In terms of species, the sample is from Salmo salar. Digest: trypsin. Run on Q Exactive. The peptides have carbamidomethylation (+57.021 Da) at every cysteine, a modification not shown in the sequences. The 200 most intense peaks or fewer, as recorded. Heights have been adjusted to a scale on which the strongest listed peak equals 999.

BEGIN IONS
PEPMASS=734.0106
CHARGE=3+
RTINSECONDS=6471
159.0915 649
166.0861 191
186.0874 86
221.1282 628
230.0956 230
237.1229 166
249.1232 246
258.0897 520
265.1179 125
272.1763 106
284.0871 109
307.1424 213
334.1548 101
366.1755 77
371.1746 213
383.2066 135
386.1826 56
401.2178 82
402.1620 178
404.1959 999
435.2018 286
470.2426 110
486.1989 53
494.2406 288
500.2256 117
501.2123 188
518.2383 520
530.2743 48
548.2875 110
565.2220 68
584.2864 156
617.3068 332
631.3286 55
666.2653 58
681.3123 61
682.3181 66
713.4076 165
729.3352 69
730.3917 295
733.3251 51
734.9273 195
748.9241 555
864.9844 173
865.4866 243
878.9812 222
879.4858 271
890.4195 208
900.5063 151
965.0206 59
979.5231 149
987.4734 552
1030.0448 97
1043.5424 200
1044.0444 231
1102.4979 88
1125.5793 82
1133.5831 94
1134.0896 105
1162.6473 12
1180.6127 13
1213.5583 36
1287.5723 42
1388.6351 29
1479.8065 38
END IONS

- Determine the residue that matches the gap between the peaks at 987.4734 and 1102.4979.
  Difference 115.0245, in line with aspartate (D) (residue mass 115.0269).

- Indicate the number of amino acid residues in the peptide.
  It has 18 residues.

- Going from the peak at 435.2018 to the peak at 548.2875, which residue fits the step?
  Taking the difference yields 113.0857, in agreement with leucine or isoleucine (L/I), residue mass 113.0841.

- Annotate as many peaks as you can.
  307.14,y2
404.20,y3
518.24,y4
617.31,y5
730.39,y6
890.42,y7
987.47,y8
494.24,y8(2+)
1102.50,y9
1287.57,y11
1388.64,y12
249.12,b2
435.20,b3
548.29,b4
1213.56,b10
386.18,y3-H2O
500.23,y4-H2O
501.21,y4-NH3
530.27,b4-H2O
631.33,b5-H2O
221.13,a2
186.09,int. GQ
230.10,int. PC-CO
237.12,int. TY-CO
258.09,int. PC
265.12,int. TY
334.15,int. FW
371.17,int. PCL
383.21,int. WLT-H2O
401.22,int. WLT
402.16,int. TGQD
470.24,int. PCLV
486.20,int. DPCL
584.29,int. PCLVN
159.09,imm. W

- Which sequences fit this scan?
  TFWLTYTGQDPCLVNPCK
Certainty: 0.99

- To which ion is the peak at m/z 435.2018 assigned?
  m/z 435.2018 corresponds to b3, i.e. the first 3 residues (TFW), charge 1+.

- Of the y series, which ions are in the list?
  y2, y3, y4, y5, y6, y7, y8, y9, y11 and y12.

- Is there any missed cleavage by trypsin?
  No missed sites.